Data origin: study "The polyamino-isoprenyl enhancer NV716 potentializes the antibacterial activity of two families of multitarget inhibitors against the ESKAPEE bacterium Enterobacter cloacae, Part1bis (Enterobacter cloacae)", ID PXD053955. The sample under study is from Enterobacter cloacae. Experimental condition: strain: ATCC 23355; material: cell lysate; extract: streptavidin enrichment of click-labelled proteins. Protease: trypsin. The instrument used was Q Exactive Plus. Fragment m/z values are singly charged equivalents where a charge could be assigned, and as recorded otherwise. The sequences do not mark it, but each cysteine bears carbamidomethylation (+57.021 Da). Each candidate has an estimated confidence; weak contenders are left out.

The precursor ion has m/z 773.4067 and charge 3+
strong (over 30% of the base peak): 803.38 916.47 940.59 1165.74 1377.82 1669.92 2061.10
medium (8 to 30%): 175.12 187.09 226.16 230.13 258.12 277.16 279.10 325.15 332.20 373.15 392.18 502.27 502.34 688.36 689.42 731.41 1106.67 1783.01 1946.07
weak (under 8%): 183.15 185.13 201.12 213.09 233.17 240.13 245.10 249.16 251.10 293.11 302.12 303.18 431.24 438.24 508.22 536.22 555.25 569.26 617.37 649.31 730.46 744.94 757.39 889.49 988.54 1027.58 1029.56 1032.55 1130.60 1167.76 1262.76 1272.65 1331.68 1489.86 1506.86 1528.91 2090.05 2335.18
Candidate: AWDYLYEPDPKPLLDTLLR
Probability correct: 0.99
Modifications: none | Chemical formula: C110H164N24O31 | Monoisotopic mass: 2317.1994 Da | Precursor error: -0.5 ppm | Explained intensity: 68% | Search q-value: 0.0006 | Precursor neutral mass: 2317.198 Da
Matched peaks:
175.12  y1
213.09  int. PD
226.16  int. PK
230.13  a2
249.16  int. YL-CO
251.10  int. DY-CO
258.12  b2
277.16  int. YL
279.10  int. DY
293.11  int. YE
302.12  int. WD
373.15  b3
392.18  int. DYL
438.24  int. PDPK
502.34  y4
508.22  a4
536.22  b4
555.25  int. DYLY
569.26  int. YLYE
617.37  y5
649.31  b5
689.42  y12²⁺
730.46  y6
940.59  y8
1165.74  y10
1262.76  y11-H2O
1377.82  y12
1506.86  y13
1669.92  y14
1783.01  y15
1946.07  y16
2061.10  y17